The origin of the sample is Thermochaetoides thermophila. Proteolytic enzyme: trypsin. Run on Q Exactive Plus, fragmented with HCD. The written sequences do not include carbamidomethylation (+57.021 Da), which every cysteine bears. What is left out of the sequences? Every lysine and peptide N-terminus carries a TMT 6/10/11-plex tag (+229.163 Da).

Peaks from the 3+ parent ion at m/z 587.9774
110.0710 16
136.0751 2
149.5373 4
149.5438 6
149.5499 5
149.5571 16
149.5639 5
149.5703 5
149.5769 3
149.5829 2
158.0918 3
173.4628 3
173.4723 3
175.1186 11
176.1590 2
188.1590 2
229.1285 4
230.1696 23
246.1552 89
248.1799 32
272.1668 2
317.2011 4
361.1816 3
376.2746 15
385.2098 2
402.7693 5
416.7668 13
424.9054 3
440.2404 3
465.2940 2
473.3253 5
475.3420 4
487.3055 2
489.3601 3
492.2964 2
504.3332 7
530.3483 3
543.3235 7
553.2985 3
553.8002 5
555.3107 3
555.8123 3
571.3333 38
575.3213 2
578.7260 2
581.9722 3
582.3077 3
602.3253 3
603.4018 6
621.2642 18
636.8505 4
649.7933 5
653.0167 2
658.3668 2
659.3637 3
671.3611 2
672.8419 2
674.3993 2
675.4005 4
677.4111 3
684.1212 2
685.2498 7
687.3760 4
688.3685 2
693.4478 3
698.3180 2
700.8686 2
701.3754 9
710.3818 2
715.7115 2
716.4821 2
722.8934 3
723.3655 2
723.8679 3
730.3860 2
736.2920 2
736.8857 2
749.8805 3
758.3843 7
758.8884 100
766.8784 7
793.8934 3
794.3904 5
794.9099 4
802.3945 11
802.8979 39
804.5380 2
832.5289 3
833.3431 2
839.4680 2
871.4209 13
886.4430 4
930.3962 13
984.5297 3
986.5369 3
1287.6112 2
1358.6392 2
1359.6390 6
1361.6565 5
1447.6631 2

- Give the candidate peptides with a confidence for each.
  STGKPPDMEDAR
Confidence: 0.99

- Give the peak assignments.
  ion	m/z
y1-NH3	158.09
y1	175.12
y2-NH3	229.13
whole tag	230.17
y2	246.16
b1	317.20
y3	361.18
b4++	416.77
b5++	465.29
b7++	571.33
prec-H2O+++	581.97
prec-H2O+++ isotope	582.31
y5	621.26
b8++	636.85
y10++	672.84
internal PPDMED	685.25
b9++	701.38
y11++	723.37
y11++ isotope	723.87
y6	736.29
b10-H2O++	749.88
b10++	758.89
a4	804.54
b4	832.53
y7	833.34
y8	930.40